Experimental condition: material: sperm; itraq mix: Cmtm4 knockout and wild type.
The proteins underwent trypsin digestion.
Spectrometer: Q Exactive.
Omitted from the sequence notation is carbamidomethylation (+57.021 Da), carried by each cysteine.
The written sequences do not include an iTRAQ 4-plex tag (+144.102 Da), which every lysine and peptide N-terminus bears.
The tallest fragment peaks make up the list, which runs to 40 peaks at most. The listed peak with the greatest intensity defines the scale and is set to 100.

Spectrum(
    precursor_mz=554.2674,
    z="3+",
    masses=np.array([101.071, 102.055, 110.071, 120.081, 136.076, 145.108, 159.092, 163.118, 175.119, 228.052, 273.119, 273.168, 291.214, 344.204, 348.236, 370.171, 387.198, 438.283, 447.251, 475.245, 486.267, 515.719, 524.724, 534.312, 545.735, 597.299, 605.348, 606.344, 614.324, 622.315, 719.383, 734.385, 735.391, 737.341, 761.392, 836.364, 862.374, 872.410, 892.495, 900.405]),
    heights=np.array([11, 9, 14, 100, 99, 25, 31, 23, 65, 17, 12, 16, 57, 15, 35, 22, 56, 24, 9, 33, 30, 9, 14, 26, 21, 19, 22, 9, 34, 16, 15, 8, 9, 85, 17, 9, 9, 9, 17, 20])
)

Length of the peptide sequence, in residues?
It has 12 residues.

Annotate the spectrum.
175.12 y1 | 387.20 y3 | 486.27 y4 | 614.32 y5 | 761.39 y6 | 273.17 b1 | 344.20 b2 | 475.25 b3 | 622.32 b4 | 737.34 b5 | 900.41 b6 | 273.12 y2-NH3 | 370.17 y3-NH3 | 597.30 y5-NH3 | 447.25 a3 | 872.41 a6 | 101.07 Q immonium | 120.08 F immonium | 136.08 Y immonium | 145.11 intact tag

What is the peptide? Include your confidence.
  QAMFDYFQVPDR: near certain, 99%

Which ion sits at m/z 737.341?
What appears at m/z 737.341 is b5, namely the first 5 residues (QAMFD), charge 1+.